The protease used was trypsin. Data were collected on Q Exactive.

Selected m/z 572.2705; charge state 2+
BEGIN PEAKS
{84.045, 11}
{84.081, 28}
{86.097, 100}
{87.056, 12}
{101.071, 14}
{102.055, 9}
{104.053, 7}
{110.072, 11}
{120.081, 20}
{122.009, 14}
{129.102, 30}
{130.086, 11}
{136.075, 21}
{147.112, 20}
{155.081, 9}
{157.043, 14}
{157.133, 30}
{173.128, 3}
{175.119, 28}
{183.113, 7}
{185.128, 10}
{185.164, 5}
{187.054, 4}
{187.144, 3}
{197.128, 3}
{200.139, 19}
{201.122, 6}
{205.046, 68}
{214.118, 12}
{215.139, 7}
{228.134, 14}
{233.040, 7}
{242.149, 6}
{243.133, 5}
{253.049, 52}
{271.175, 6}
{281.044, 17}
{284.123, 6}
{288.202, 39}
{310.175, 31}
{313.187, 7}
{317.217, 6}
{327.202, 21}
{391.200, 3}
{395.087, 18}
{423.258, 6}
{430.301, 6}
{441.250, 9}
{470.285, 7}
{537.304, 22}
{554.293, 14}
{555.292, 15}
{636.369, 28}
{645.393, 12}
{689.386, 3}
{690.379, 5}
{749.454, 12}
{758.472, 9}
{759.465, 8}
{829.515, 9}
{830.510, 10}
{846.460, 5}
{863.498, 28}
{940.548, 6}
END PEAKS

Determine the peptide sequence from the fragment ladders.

The precursor at m/z 572.2705 with charge 2+ has a neutral mass of 1142.526 Da.

y series (read from the C-terminus; start 19.018, water plus a proton):
y1 147.112: +128.094 = K
y2 310.175: +163.063 = Y
y3 423.258: +113.083 = L/I
y4 537.304: +114.046 = N
y5 636.369: +99.065 = V
y6 749.454: +113.085 = L/I
y7 863.498: +114.044 = N
MH+ - last y ion: 280.04 = a gap that could be C(+45.99) + M

From the N-terminus, the b series, with one proton (1.007) as its origin:
b2 281.044: +280.037 = a gap that could be C(+45.99) + M
b3 395.087: +114.043 = N

Reading, N- to C-terminus: <gap 280.037>NLVNLYK (unresolved stretches are given as masses). L stands for leucine or isoleucine, which have the same mass.

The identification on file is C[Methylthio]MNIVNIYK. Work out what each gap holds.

C[Methylthio]M weighs 280.037, for the gap of 280.037.
Its calculated mass is 1142.529 Da, and the precursor gives 1142.526.

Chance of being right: 0.99
Peak labels: {"K-NH3 immonium": 84.081, "L/I immonium": 86.097, "N immonium": 87.056, "M immonium": 104.053, "a(1)": 122.009, "y(1)-H2O": 129.102, "y(1)-NH3": 130.086, "Y immonium": 136.075, "y(1)": 147.112, "a(2)": 253.049, "b(2)": 281.044, "y(2)": 310.175, "int NIV": 327.202, "b(3)": 395.087, "y(3)": 423.258, "y(4)": 537.304, "y(5)": 636.369, "y(6)": 749.454, "y(7)": 863.498}
Looks chimeric with: AIQALSQLGIK/2 at m/z 571.35, with b(2) 185.128, b(3) 313.187, y(3) 317.217, y(4) 430.301, y(6) 645.393, y(7) 758.472, y(8) 829.515